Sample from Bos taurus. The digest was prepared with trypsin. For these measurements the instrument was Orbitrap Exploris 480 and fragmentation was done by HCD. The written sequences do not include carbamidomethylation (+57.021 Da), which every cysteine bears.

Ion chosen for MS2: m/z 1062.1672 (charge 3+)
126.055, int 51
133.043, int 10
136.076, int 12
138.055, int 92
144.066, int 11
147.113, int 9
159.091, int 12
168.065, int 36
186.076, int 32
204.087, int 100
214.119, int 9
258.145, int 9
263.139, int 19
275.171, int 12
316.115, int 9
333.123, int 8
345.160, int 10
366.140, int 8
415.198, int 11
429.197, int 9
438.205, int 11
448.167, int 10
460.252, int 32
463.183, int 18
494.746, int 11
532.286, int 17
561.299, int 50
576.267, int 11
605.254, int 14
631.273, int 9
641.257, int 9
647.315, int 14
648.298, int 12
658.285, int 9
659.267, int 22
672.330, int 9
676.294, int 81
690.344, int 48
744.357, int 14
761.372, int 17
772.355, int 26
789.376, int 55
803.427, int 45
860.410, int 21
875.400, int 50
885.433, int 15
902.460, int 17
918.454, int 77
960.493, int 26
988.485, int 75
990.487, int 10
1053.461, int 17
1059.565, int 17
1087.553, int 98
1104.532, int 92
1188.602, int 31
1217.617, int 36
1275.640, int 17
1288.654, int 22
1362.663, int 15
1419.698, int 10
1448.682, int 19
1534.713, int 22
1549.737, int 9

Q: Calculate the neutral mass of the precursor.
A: Neutral mass = 3 × (m/z − 1.00728) = 3183.480 Da.

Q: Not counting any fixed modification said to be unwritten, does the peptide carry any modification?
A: No reportable modification.

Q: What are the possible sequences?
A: RFLDDNNIVTSSGDTTCALWDIETGQQK
Confidence in the match: very strong, 99%
Competing matches: none

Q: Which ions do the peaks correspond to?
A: immonium C(cam) at 133.043, y1+ at 147.113, immonium W at 159.091, y2-NH3+ at 258.145, y2+ at 275.171, int TCA at 333.123, int CAL at 345.160, int LWD at 415.198, b7-H2O++ at 429.197, b7++ at 438.205, y4+ at 460.252, b8++ at 494.746, b4+ at 532.286, y5+ at 561.299, b5+ at 647.315, y6-H2O+ at 672.330, y6+ at 690.344, y7+ at 803.427, b7+ at 875.400, y8+ at 918.454, a8+ at 960.493, b8+ at 988.485, a9+ at 1059.565, b9+ at 1087.553, y9+ at 1104.532, b10+ at 1188.602, y10+ at 1217.617, b11+ at 1275.640, y11+ at 1288.654, b12+ at 1362.663, b13+ at 1419.698, y12+ at 1448.682, b14+ at 1534.713, y13+ at 1549.737

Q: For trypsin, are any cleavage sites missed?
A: The count is 1, after R1.

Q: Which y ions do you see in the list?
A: y1, y2, y4, y5, y6, y7, y8, y9, y10, y11, y12 and y13.

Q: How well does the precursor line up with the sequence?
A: The error is +0.6 ppm relative to the theoretical m/z of 1062.1666.